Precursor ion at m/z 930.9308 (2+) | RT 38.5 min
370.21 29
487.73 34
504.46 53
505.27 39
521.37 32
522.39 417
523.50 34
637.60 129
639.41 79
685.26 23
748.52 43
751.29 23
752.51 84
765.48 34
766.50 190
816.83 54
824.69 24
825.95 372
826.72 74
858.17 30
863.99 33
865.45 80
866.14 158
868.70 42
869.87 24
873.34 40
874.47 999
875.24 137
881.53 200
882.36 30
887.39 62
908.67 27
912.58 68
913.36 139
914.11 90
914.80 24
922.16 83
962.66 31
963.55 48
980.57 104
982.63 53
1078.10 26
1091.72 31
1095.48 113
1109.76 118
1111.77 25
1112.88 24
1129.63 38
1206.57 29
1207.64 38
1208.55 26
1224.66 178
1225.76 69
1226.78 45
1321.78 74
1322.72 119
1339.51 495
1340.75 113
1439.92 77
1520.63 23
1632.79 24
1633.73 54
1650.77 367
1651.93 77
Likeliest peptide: LPPNTNDEVDEDPTGNK[Label:13C(6)], 98%
Modified residues: a heavy SILAC label on K17 | Matched intensity: 67% | Bond coverage: 5 of 16 | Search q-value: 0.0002 | Neutral mass: 1859.847 Da | Residues whose order the peaks leave open: P3-D7, E8-D10, E11-D12, P13-K17
Annotation: 522.39 [y5], 766.50 [y7], 1109.76 [y10], 1650.77 [y15], 825.95 [y15++], 874.47 [y16++], 752.51 [b7], 1095.48 [b10], 1339.51 [b12], 504.46 [y5-H2O], 748.52 [y7-H2O], 1091.72 [y10-H2O], 1632.79 [y15-H2O], 1633.73 [y15-NH3], 865.45 [y16-H2O++], 1322.72 [b12-NH3], 637.60 [b6 or y6], 881.53 [y8 or b8], 980.57 [y9 or b9], 1224.66 [y11 or b11], 922.16 [precursor-H2O++], 1651.93 [y15 13C]

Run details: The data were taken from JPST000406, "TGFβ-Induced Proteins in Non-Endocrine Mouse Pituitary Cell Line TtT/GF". The analysed material came from Mus musculus. Enzyme used for proteolysis: trypsin. These spectra were measured on LTQ Orbitrap. Fragments were measured at unit resolution, so match them within 0.5 m/z.